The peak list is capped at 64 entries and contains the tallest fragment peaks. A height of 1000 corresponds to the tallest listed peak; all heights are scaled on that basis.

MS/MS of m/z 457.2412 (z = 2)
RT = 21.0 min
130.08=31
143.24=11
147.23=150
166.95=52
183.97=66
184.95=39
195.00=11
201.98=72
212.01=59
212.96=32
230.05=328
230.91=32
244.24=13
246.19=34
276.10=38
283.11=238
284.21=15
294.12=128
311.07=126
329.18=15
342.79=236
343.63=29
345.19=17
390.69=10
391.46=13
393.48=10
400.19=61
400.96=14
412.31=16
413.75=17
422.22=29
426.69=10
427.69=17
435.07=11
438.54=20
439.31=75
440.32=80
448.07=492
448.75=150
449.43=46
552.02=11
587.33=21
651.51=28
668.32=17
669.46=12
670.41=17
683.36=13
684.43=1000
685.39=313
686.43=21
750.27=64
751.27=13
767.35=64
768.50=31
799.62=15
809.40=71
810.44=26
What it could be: {"NDPNQVVK": "99%"}
Modified residues: none | Formula: C38H64N12O14 | Theoretical neutral mass: 912.4665 Da | Precursor error: +1.5 ppm | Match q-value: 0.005 | Protein match: phosphoenolpyruvate--glycerone phosphotransferase (HNR31_002858, A0A7V9Z8K9) | Residues: 6-13 | Protein's organism: Thermaerobacillus caldiproteolyticus | Peptide ends: one end was not made by the enzyme
Peak identities: y1-NH3 130.08, y1 147.23, b2-H2O 212.01, b2 230.05, y2 246.19, y5++ 294.12, y6++ 342.79, y7++ 400.19, parent-H2O++ 448.07, y5 587.33, b6 668.32, y6 684.43, y6 isotope 685.39, b7-NH3 750.27, b7-NH3 isotope 751.27, b7 767.35, b7 isotope 768.50

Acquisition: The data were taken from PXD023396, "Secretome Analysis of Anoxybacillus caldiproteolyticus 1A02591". Species sampled: Thermaerobacillus caldiproteolyticus. The sample: strain: 1A02591; material: culture supernatant (secretome); medium: casein medium (0.3% casein, 0.2% yeast extract, artificial seawater, pH 7.5); time: 12 h growth at 55°C; extract: TCA/acetone precipitated proteins, trypsin digest; genome: JAEILW000000000. Proteolytic enzyme: trypsin. The instrument was LTQ Orbitrap Elite, and the fragmentation method was CID. Fragment m/z values are accurate only to about 0.5.